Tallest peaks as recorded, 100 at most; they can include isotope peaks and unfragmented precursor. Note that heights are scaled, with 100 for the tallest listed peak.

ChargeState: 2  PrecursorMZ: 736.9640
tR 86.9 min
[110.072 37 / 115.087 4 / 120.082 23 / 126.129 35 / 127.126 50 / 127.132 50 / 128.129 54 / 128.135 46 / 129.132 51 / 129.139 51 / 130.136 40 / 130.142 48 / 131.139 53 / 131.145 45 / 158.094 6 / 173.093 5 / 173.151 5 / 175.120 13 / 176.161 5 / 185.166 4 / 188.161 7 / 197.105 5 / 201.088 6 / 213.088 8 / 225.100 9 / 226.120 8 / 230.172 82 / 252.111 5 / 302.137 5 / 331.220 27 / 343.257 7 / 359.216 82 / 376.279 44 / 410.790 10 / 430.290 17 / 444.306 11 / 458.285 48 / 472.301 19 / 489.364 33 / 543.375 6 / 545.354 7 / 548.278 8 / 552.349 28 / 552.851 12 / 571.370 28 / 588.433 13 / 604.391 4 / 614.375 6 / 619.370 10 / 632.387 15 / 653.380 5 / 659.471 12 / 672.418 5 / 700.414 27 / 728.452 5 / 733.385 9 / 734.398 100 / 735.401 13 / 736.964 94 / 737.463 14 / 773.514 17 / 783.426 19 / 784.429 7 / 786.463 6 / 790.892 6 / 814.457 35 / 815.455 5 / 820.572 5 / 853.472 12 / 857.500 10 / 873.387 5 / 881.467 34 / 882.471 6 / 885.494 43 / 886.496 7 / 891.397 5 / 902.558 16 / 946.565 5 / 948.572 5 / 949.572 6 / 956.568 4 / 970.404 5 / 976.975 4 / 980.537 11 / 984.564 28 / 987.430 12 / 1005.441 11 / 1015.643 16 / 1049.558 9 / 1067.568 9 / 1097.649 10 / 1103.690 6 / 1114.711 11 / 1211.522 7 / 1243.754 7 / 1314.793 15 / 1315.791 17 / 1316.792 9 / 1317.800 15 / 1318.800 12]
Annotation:
* 376.279 = y1
* 489.364 = y2
* 588.433 = y3
* 659.471 = y4
* 773.514 = y5
* 902.558 = y6
* 1015.643 = y7
* 1114.711 = y8
* 359.216 = b1
* 458.285 = b2
* 571.370 = b3
* 700.414 = b4
* 814.457 = b5
* 885.494 = b6
* 984.564 = b7
* 1097.649 = b8
* 331.220 = a1
* 430.290 = a2
* 543.375 = a3
* 672.418 = a4
* 786.463 = a5
* 857.500 = a6
* 956.568 = a7
* 728.452 = parent-17^2
* 736.964 = parent^2
* 230.172 = whole tag
* 126.129 = tag reporter
* 127.126 = tag reporter
* 127.132 = tag reporter
* 128.129 = tag reporter
* 128.135 = tag reporter
* 129.132 = tag reporter
* 129.139 = tag reporter
* 130.136 = tag reporter
* 130.142 = tag reporter
* 131.139 = tag reporter
* 131.145 = tag reporter
* 737.463 = parent^2+i
* 815.455 = b5+i
* 886.496 = b6+i
Hits: {"[TMT6plex]-EVIQ[Deamidated]NAVLK[TMT6plex]": "very high"}
Modifications: a TMT 6/10/11-plex tag on the N-terminus, deamidation on Q4 and a TMT 6/10/11-plex tag on K9
Monoisotopic mass: 1471.9016 Da
Error: +8.1 ppm
Intensity explained: 65%
Bonds covered: 8 of 8
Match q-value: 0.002
From protein: Putative septation protein SpoVG (spoVG, B8FY54)
Location: 70-78
Order not shown by the fragments: none

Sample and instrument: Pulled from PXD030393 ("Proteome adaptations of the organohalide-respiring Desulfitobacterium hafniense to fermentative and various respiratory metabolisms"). Species of origin: Desulfitobacterium hafniense DCB-2. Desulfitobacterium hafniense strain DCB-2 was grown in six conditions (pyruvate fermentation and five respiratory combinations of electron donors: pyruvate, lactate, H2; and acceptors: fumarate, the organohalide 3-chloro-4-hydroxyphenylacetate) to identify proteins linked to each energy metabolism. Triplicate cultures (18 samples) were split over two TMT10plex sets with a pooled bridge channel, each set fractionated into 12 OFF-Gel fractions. Sample conditions: strain: DCB-2; material: cells; extract: OFF-Gel peptide fraction; fraction: 02. Protease: trypsin. MS/MS on Orbitrap Fusion Lumos, fragmentation by HCD.